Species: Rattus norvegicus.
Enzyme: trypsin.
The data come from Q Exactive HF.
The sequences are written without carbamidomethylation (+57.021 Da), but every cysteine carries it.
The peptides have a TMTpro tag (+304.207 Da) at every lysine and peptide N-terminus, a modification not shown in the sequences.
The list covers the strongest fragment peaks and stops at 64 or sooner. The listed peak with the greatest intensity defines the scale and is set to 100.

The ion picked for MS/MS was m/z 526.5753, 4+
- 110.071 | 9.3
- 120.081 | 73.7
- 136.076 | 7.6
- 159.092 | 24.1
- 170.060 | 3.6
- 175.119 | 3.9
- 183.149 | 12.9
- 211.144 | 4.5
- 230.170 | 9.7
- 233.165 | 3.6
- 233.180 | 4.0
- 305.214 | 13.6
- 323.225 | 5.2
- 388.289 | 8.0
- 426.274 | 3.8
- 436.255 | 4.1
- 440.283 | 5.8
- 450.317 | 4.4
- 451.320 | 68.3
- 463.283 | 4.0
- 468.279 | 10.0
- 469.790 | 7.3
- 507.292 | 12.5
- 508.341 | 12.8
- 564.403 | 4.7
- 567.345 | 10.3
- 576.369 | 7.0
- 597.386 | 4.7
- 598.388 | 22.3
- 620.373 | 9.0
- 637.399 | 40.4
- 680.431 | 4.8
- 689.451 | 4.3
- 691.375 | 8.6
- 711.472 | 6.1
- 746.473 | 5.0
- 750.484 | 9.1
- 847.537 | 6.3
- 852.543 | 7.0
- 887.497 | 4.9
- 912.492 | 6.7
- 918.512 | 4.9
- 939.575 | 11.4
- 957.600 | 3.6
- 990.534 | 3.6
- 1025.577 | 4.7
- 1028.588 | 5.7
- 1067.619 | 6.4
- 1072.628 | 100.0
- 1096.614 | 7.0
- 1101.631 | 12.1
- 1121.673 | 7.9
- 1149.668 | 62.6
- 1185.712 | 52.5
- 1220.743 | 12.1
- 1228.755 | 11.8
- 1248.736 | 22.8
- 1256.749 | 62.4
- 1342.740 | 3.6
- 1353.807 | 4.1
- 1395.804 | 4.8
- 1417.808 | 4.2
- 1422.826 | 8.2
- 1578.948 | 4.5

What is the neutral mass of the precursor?
2102.272 Da, obtained as 4 × (m/z − 1.00728).

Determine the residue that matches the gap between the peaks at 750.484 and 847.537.
They sit 97.053 apart, and that matches proline (P) (residue mass 97.053).

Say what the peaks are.
immonium Y at 136.08, immonium W at 159.09, internal PL-CO at 183.15, internal PL at 211.14, tag ion at 305.21, a1 at 440.28, y1 at 451.32, b1 at 468.28, y2-NH3 at 620.37, y2 at 637.40, y3 at 750.48, y4 at 847.54, b3 at 957.60, b4 at 1072.63, b5 at 1185.71, a6 at 1228.76, b6 at 1256.75, b7 at 1353.81

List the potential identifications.
YKGDLAPLWK
P(correct): 0.99

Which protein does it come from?
Regulator of nonsense transcripts 1 (Upf1, A0A0U1RS25), residues 372 to 381.

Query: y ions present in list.
y1, y2, y3 and y4.

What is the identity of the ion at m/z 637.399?
Ion y2 is the peak at m/z 637.399: the last 2 residues (WK), charge 1+.

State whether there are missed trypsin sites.
1, C-terminal to K2.